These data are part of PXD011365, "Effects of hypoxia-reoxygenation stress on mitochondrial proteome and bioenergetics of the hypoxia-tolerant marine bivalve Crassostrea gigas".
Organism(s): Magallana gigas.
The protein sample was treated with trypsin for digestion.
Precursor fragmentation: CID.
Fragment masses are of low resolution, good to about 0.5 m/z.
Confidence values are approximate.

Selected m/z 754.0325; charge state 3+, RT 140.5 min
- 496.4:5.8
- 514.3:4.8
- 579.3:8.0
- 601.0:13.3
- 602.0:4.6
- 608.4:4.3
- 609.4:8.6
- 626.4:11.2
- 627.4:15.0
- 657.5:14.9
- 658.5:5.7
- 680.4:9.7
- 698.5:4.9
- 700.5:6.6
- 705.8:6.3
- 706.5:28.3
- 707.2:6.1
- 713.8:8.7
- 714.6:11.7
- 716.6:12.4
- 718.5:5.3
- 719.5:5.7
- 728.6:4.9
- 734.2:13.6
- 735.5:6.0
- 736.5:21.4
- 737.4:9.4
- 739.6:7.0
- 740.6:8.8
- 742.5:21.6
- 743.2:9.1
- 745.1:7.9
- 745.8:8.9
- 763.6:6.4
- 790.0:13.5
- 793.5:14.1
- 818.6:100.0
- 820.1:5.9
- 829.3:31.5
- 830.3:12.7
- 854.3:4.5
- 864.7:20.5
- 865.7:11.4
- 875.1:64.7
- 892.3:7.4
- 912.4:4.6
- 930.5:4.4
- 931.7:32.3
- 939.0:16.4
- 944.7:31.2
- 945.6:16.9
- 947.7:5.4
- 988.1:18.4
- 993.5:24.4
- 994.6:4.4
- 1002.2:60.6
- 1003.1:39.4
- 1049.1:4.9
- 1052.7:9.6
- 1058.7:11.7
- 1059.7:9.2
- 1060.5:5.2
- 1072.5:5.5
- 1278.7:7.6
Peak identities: y10++ (601.0), y11++ (657.5), y12++ (713.8), b13++ (716.6), b14++ (745.1), y13++ (763.6), b15++ (818.6), y7 (829.3), y7 isotope (830.3), y15++ (864.7), y16++ (944.7), y17++ (1002.2), y18++ (1058.7), y9 (1072.5)
Likeliest peptide: GSLDC(+57.02)AMVIIKNEGFM(+15.99)SLMK 0.55; else GSLDC(+57.02)AMVIIKNEGFMSLM(+15.99)K 0.40
The doubt is over which residue is modified.